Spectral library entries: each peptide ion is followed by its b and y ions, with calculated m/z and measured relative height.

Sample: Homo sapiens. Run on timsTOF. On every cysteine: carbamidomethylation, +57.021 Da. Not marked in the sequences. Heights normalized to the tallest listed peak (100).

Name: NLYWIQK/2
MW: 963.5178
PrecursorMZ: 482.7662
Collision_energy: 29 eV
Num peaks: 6
275.171 63 y2
388.255 57 y3
391.198 31 b3
574.335 100 y4
737.398 16 y5
850.482 28 y6

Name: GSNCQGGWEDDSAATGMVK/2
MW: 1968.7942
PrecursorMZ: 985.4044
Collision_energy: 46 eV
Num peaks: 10
377.222 89 y3
419.134 77 b4
434.243 9 y4
535.291 27 y5
547.193 100 b5
604.214 40 b6
879.424 37 y9
976.358 84 b9
994.451 9 y10
1309.573 52 y12

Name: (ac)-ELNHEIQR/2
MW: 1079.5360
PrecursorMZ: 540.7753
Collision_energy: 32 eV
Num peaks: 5
303.178 21 y2
416.262 100 y3
665.289 52 b5
778.373 36 b6
906.432 7 b7

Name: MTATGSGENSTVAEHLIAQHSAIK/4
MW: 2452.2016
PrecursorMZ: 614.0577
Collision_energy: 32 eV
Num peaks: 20
233.095 47 b2
331.234 37 y3
418.266 48 y4
555.325 41 y5
623.849 55 y11 2+
659.367 46 y12 2+
683.383 62 y6
708.902 98 y13 2+
735.298 39 b8
754.421 33 y7
759.425 87 y14 2+
802.941 100 y15 2+
867.505 45 y8
924.484 51 y17 2+
952.995 42 y18 2+
980.589 50 y9
996.511 89 y19 2+
1025.022 61 y20 2+
1117.648 46 y10
1246.690 7 y11

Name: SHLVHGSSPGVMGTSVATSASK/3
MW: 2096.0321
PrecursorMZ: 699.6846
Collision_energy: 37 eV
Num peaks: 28
338.182 60 b3
359.685 71 b7 2+
392.214 71 y4
403.201 45 b8 2+
480.238 79 b10 2+
493.262 30 y5
529.773 72 b11 2+
564.299 68 y6
574.310 44 b5
631.331 37 b6
646.829 43 y14 2+
663.367 54 y7
674.327 54 b14 2+
690.345 83 y15 2+
718.363 30 b7
750.399 44 y8
762.372 50 y17 2+
802.896 63 b17 2+
805.395 36 b8
851.447 39 y9
902.448 24 b9
908.468 100 y10
959.469 53 b10
1039.509 78 y11
1058.538 18 b11
1189.578 18 b12
1195.599 18 y13
1246.600 18 b13

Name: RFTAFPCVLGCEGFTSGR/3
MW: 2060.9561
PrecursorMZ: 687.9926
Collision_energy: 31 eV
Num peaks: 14
319.172 61 y3
420.220 63 y4
546.787 100 b9 2+
567.289 34 y5
623.330 48 b5
624.310 63 y6
719.834 77 b12 2+
753.353 38 y7
872.403 45 b15 2+
880.413 56 b7
970.405 31 y9
979.482 19 b8
1092.566 26 b9
1182.557 26 y11

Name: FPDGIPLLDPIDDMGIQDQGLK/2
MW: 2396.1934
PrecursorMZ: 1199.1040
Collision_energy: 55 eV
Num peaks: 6
417.177 51 b4
530.261 100 b5
688.362 94 y6
968.509 59 b9
1104.535 52 y10
1408.699 50 b13

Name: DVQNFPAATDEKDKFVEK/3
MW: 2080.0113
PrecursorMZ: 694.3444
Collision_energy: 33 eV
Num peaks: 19
215.103 18 b2
343.161 20 b3
375.224 24 y3
457.204 29 b4
511.779 46 y8 2+
604.273 26 b5
619.817 24 y10 2+
650.387 17 y5
655.335 17 y11 2+
690.854 33 y12 2+
739.380 100 y13 2+
765.414 25 y6
812.914 28 y14 2+
869.936 48 y15 2+
893.509 12 y7
933.965 17 y16 2+
1022.552 31 y8
1238.626 13 y10
1477.753 11 y13

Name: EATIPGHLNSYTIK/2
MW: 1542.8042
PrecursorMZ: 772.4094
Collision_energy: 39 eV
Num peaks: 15
201.087 99 b2
302.135 100 b3
361.245 31 y3
415.219 51 b4
512.271 52 b5
524.308 15 y4
569.293 51 b6
611.340 15 y5
838.467 41 y7
933.479 38 b9
975.526 35 y8
1020.511 26 b10
1032.547 34 y9
1129.600 61 y10
1242.684 36 y11

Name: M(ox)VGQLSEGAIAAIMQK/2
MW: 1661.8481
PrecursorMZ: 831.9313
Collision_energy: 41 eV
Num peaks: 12
304.133 56 b3
406.212 24 y3
432.191 85 b4
519.296 100 y4
545.275 59 b5
590.333 22 y5
661.370 54 y6
845.491 47 y8
902.513 9 y9
1031.555 71 y10
1118.587 77 y11
1231.672 67 y12

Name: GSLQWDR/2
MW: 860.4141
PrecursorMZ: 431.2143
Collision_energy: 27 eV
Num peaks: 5
290.146 6 y2
476.225 92 y3
572.283 70 b5
604.284 100 y4
717.368 33 y5

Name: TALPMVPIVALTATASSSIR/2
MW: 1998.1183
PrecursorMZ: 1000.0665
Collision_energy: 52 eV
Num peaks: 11
286.176 84 b3
383.229 100 b4
613.338 47 b6
620.336 72 y6
721.384 26 y7
893.469 26 y9
1006.553 55 y10
1077.590 70 y11
1176.658 61 y12
1386.795 22 y14
1485.864 54 y15